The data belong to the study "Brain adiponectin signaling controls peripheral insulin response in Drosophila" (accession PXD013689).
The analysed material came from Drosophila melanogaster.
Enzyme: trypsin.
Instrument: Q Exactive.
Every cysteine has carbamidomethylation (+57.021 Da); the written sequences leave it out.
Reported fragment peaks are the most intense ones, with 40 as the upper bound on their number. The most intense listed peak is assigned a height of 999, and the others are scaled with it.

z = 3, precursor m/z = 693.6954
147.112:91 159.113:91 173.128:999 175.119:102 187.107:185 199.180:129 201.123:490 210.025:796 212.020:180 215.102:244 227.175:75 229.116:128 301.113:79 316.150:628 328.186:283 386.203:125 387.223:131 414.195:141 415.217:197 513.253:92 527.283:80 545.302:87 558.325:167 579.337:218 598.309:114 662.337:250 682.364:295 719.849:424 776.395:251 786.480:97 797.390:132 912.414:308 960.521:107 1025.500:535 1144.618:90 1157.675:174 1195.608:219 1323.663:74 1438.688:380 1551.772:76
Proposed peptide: TVDVLIN[Deamidated]GAGILDDHQIER, probability 99%
Molecular formula: C89H147N25O32; Precursor error: -0.0 ppm; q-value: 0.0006; Measured neutral mass: 2078.064 Da
Assigned peaks: 175.119 is y1+, 545.302 is y4+, 682.364 is y5+, 797.390 is y6+, 912.414 is y7+, 1025.500 is y8+, 513.253 is y8++, 1195.608 is y10+, 598.309 is y10++, 1323.663 is y12+, 662.337 is y12++, 1438.688 is y13+, 719.849 is y13++, 1551.772 is y14+, 776.395 is y14++, 201.123 is b2+, 316.150 is b3+, 415.217 is b4+, 173.128 is a2+, 387.223 is a4+, 187.107 is internal VD-CO, 199.180 is internal LI-CO, 215.102 is internal VD, 227.175 is internal LI, 229.116 is internal IN[Deamidated], 301.113 is internal N[Deamidated]GAG, 328.186 is internal DVL